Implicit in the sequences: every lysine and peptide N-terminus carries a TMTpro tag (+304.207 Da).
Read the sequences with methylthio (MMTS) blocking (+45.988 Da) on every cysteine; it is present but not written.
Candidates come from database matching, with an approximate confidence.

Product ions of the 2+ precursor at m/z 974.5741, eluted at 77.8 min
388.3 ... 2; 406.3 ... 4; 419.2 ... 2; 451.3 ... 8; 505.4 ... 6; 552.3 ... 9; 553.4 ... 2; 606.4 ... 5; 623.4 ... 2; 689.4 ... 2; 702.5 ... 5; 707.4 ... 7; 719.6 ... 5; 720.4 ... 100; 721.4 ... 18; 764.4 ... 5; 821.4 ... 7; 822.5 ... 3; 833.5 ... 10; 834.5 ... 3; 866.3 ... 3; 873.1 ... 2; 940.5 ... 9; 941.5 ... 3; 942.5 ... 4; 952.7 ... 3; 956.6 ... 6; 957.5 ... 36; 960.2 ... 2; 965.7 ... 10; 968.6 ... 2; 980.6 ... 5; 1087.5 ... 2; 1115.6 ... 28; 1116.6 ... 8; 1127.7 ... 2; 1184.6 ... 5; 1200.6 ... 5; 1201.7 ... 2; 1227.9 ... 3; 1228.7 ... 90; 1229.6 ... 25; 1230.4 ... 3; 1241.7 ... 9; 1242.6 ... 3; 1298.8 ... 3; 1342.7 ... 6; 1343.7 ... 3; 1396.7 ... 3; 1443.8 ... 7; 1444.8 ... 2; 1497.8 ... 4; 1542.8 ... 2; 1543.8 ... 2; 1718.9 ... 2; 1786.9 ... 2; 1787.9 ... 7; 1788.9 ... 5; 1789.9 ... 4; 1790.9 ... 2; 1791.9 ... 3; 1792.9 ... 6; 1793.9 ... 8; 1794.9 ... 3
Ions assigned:
- 451.3: y1+ +K
- 552.3: y2+ +T
- 623.4: y3+ +A
- 720.4: y4+ +P
- 833.5: y5+ +I
- 980.6: y6+ +F
- 1127.7: y7+ +F
- 1184.6: y8+ +G
- 1241.7: y9+ +G
- 1342.7: y10+ +T
- 1443.8: y11+ +T
- 1542.8: y12+ +V
- 406.3: b1+ +T
- 505.4: b2+ +V
- 707.4: b4+ +TT
- 764.4: b5+ +G
- 821.4: b6+ +G
- 968.6: b7+ +F
- 1115.6: b8+ +F
- 1228.7: b9+ +I
- 1396.7: b11+ +PA
- 1497.8: b12+ +T
- 702.5: y4-H2O+
- 689.4: b4-H2O+
- 940.5: a7+
- 1200.6: a9+
- 965.7: p-H2O++
- 553.4: y2+ 13C
- 721.4: y4+ 13C
- 822.5: b6+ 13C
- 834.5: y5+ 13C
- 1116.6: b8+ 13C
- 1229.6: b9+ 13C
- 1242.6: y9+ 13C
- 1343.7: y10+ 13C
- 1444.8: y11+ 13C
- 1543.8: y12+ 13C
Proposed peptide: TVTTGGFFIPATK
Assignment confidence: very strong, 99%
PTMs: only the fixed ones; Chemical formula: C79[13C]14H148N16[15N]4O24; Theoretical neutral mass: 1947.1326 Da; Bond coverage: 12 of 12; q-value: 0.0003; Protein: Rho GTPase-activating protein 31 (ARHGAP31, Q2M1Z3); Protein's organism: Homo sapiens; Residues the ladder does not order: none

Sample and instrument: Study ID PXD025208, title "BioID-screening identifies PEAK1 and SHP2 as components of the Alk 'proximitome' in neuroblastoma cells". Taxon: Homo sapiens. Recorded for this sample: strain: neuroblastoma cell line expressing inducible ALK-BirA*; material: cells; extract: streptavidin pull-down of biotinylated proteins. Peptides were generated by digestion with trypsin. Acquisition: CID on Orbitrap Fusion Lumos. MS2 resolution: low (0.5 m/z tolerance).